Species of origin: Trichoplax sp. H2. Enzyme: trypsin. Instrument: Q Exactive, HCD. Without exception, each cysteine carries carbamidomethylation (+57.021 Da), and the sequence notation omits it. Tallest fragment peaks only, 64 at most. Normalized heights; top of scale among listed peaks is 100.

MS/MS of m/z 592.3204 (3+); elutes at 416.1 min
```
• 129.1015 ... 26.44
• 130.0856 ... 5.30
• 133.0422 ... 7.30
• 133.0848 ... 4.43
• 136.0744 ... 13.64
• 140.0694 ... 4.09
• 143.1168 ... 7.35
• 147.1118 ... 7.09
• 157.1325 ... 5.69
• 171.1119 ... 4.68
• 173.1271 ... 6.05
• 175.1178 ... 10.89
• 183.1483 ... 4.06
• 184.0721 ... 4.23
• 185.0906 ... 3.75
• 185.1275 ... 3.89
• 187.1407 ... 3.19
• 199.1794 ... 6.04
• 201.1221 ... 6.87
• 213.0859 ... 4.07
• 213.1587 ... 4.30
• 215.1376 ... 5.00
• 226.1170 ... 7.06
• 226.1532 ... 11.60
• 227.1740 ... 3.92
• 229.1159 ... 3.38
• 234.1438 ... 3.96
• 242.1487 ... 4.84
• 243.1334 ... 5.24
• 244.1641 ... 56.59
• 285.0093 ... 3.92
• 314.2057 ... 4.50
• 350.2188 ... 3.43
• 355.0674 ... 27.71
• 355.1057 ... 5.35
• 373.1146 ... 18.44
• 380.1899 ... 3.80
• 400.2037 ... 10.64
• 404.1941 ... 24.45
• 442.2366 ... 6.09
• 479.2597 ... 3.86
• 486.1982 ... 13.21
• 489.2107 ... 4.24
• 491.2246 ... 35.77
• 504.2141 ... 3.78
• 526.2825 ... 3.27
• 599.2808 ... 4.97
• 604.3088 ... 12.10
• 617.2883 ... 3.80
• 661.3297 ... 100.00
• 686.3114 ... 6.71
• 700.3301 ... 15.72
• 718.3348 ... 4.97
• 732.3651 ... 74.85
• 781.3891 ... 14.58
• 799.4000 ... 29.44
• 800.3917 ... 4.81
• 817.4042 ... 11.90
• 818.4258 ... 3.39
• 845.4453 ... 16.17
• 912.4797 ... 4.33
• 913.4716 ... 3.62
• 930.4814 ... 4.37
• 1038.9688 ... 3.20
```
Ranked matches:
1. ETCLITVLLAGISCPK, high, 99%
Modified residues: only the fixed ones
Formula: C77H135N19O24S2
Calculated monoisotopic mass: 1773.9369 Da
Explained intensity: 76%
Source protein: Staphylococcal nuclease domain-containing protein 1 (TRIADDRAFT_49990, B3RRQ5)
Position in protein: 438-453
Measured neutral mass: 1773.939 Da
Order taken from the database: E1-L4
Peak labels:
ion	m/z
y1-H2O	129.10
y1-NH3	130.09
imm C(cam)	133.04
int. GI-CO	143.12
y1	147.11
int. LA-CO	157.13
int. GI	171.11
int. TV-CO	173.13
int. LA	185.13
int. IT-CO	187.14
int. LI-CO	199.18
int. TV	201.12
b2-H2O	213.09
int. VL	213.16
int. IT	215.14
y2-H2O	226.15
int. LI	227.17
int. LAG	242.15
y2	244.16
int. ITV	314.21
b3-H2O	373.11
y3	404.19
b4-H2O	486.20
y4	491.22
b4	504.21
b5-H2O	599.28
y5	604.31
b5	617.29
y6	661.33
b6-H2O	700.33
b6	718.33
y7	732.37
b7-H2O	799.40
b7	817.40
y8	845.45
b8-H2O	912.48
b8	930.48